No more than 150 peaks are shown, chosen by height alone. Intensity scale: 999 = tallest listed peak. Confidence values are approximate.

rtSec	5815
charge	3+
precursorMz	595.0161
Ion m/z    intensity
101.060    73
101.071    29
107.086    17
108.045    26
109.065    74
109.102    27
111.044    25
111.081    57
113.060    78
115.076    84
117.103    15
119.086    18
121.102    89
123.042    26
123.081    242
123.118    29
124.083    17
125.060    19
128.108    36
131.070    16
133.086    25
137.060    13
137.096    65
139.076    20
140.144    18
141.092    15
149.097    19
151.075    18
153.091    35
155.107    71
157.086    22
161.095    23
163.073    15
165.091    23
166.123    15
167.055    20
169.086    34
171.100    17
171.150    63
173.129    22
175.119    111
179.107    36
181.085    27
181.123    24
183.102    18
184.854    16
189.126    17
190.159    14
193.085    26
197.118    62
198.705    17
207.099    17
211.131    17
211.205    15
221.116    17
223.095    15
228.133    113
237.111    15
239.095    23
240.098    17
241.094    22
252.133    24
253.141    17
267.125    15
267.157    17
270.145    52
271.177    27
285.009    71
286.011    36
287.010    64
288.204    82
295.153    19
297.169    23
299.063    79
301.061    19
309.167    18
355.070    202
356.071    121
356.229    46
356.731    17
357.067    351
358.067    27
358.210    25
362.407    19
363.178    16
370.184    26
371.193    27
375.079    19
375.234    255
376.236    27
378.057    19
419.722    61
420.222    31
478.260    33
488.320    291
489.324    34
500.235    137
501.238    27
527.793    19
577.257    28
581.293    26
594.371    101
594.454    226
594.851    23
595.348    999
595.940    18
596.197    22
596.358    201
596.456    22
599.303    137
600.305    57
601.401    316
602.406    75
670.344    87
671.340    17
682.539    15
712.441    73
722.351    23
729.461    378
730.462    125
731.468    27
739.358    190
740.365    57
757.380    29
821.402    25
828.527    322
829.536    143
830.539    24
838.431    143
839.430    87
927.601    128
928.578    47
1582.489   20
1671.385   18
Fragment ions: 175.119: y1 +R | 288.204: y2 +I | 375.234: y3 +S | 488.320: y4 +L | 601.401: y5 +L | 729.461: y6 +Q | 828.527: y7 +V | 927.601: y8 +V | 270.145: b2 +[Acetyl]-LN | 371.193: b3 +T | 500.235: b4 +E | 599.303: b5 +V | 670.344: b6 +A | 757.380: b7 +S | 271.177: y2-NH3 | 358.210: y3-NH3 | 712.441: y6-NH3 | 356.229: y6-H2O++ | 252.133: b2-H2O | 581.293: b5-H2O | 739.358: b7-H2O | 838.431: b8-H2O | 128.108: a1 | 228.133: internal VQ | 101.071: Q immonium | 356.731: y6-H2O++ isotope | 376.236: y3 isotope | 489.324: y4 isotope | 501.238: b4 isotope | 600.305: b5 isotope | 602.406: y5 isotope | 730.462: y6 isotope | 731.468: y6 2nd isotope | 740.365: b7-H2O isotope | 829.536: y7 isotope | 830.539: y7 2nd isotope | 839.430: b8-H2O isotope
Candidate: [Acetyl]-LNTEVASVVVQLLSIR, confident, 99%
PTMs: acetylation on the N-terminus
Error: +0.8 ppm
Share of listed intensity explained: 43%
Bonds covered: 14 of 15
Order not shown by the fragments: L1-N2

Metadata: Organism of origin: Homo sapiens. Digested with trypsin. MS2 fragmentation method: HCD.